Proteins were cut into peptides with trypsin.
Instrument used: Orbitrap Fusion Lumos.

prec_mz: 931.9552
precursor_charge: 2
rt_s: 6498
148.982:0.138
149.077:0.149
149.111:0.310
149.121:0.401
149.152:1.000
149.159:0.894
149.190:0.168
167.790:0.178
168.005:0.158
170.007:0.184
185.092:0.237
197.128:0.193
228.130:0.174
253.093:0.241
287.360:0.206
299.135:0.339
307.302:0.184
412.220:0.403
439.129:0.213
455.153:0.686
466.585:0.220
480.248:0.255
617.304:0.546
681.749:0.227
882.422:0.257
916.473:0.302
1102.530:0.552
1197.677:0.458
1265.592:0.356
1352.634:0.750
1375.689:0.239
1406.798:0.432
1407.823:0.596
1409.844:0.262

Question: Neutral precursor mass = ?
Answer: Take the m/z, subtract 1.00728, multiply what remains by 2, and you get 1861.896 Da.

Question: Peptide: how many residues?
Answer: The peptide has 16 residues.

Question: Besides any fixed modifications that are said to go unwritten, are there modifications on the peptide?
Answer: No modification to report.

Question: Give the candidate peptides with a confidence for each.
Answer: VPSNLSYGEWLHGFEK
Chance of being right: 99%

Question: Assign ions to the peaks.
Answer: 480.248 = y4, 617.304 = y5, 916.473 = y7, 1102.530 = y9, 1265.592 = y10, 1352.634 = y11, 882.422 = y15++, 197.128 = b2, 299.135 = internal PSN, 412.220 = internal PSNL

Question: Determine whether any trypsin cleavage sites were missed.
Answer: None were missed.